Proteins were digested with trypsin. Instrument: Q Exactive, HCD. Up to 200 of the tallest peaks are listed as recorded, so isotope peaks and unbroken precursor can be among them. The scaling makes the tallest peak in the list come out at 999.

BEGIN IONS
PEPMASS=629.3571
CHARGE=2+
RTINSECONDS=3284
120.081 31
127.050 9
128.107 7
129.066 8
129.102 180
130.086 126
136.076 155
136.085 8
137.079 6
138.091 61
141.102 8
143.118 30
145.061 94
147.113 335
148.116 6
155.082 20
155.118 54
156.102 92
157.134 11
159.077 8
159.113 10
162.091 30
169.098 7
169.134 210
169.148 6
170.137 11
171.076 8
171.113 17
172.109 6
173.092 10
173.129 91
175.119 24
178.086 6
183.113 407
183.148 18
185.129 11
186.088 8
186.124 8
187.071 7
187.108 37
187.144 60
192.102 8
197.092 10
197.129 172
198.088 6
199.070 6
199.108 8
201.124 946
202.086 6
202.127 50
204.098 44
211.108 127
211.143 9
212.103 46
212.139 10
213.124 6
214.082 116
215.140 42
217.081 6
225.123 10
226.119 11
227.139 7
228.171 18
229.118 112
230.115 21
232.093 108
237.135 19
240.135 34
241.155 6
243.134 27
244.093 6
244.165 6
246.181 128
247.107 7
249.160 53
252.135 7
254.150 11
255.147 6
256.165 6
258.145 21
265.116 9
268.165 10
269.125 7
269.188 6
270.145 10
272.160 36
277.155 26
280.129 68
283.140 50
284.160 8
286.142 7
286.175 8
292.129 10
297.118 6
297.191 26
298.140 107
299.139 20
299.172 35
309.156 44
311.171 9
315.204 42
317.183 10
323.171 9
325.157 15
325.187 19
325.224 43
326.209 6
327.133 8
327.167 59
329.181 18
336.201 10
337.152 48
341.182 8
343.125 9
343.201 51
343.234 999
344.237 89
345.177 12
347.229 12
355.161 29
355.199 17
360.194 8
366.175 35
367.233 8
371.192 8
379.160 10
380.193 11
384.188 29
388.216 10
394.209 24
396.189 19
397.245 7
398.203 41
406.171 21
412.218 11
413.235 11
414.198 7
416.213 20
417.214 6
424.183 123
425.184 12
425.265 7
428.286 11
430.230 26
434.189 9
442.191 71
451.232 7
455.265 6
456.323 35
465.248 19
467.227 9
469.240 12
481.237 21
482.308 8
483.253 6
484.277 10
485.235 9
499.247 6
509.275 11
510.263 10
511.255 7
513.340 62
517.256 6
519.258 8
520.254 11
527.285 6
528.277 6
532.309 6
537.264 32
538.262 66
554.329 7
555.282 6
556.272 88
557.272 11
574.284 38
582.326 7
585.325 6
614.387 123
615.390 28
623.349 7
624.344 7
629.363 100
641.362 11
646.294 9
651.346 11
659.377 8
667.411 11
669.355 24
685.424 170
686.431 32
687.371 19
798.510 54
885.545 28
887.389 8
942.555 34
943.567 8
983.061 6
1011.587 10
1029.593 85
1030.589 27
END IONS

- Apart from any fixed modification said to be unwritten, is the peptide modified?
  None to report.

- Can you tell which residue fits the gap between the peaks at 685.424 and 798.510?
  Difference 113.086, in line with leucine or isoleucine (L/I) (residue mass 113.084).

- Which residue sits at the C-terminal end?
  The residue is lysine (K).

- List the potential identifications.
  * EVSGSLATGIPVK [99%]

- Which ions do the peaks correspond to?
  147.11 [y1], 246.18 [y2], 343.23 [y3], 456.32 [y4], 513.34 [y5], 614.39 [y6], 685.42 [y7], 798.51 [y8], 885.55 [y9], 942.56 [y10], 1029.59 [y11], 229.12 [b2], 129.10 [y1-H2O], 130.09 [y1-NH3], 228.17 [y2-H2O], 325.22 [y3-H2O], 326.21 [y3-NH3], 667.41 [y7-H2O], 1011.59 [y11-H2O], 211.11 [b2-H2O], 298.14 [b3-H2O], 355.16 [b4-H2O], 442.19 [b5-H2O], 555.28 [b6-H2O], 201.12 [a2], 127.05 [internal SG-H2O], 143.12 [internal GI-CO], 145.06 [internal SG], 155.08 [internal AT-H2O], 157.13 [internal LA-CO], 159.08 [internal TG], 159.11 [internal VS-CO], 169.10 [internal VS-H2O], 169.13 [internal PV-CO], 171.11 [internal GI], 173.09 [internal AT], 183.15 [internal IP-CO], 185.13 [internal LA], 187.11 [internal VS], 197.13 [internal PV], 211.14 [internal IP], 212.10 [internal ATG-H2O], 214.08 [internal SGS-H2O], 230.12 [internal ATG], 232.09 [internal SGS], 240.14 [internal GSL-H2O], 254.15 [internal SLA-H2O], 258.15 [internal GSL], 268.17 [internal GIP], 272.16 [internal SLA], 286.18 [internal LAT], 329.18 [internal GSLA], 345.18 [internal SGSL], 367.23 [internal GIPV], 148.12 [y1 isotope], 170.14 [internal PV-CO isotope], 202.13 [a2 isotope], 344.24 [y3 isotope], 615.39 [y6 isotope], 686.43 [y7 isotope], 943.57 [y10 isotope], 1030.59 [y11 isotope]